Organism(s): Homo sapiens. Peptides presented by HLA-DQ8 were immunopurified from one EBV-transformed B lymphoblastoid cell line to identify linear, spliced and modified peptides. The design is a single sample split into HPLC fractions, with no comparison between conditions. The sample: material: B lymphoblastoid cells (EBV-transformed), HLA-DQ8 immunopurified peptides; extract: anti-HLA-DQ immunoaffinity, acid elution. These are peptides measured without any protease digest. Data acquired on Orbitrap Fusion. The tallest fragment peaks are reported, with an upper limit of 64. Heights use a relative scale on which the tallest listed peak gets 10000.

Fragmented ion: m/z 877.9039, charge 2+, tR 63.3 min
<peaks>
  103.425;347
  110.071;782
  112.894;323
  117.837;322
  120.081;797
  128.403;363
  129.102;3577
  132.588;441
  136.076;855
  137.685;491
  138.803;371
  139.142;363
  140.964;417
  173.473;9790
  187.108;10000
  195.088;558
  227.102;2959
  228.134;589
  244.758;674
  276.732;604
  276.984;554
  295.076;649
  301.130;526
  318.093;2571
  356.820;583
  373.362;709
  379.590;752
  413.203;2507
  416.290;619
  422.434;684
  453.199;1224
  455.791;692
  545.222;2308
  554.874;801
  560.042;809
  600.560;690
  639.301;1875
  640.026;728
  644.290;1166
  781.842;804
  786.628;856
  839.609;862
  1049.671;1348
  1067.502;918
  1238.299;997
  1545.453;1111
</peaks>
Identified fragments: {"y2+ +PA": 187.11, "y4+ +PE": 413.20, "y6+ +PE": 639.30, "b3+ +SDD": 318.09, "b5+ +VQ": 545.22, "b6+ +V": 644.29, "internal-EPEP": 453.20}
Peptide candidates: {"SDDVQVETIEPEPEPA": 0.90}
Mods: none; Monoisotopic mass: 1753.7894 Da; Share of listed intensity explained: 35%; Backbone bonds with an ion: 6 of 15; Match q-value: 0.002; From protein: Signal transducing adapter molecule 1 (STAM, Q92783); Protein's organism: Homo sapiens; Precursor neutral mass: 1753.793 Da; Residues whose order the peaks leave open: S1-D3, V4-Q5, E7-E10, P11-E12, P13-E14, P15-A16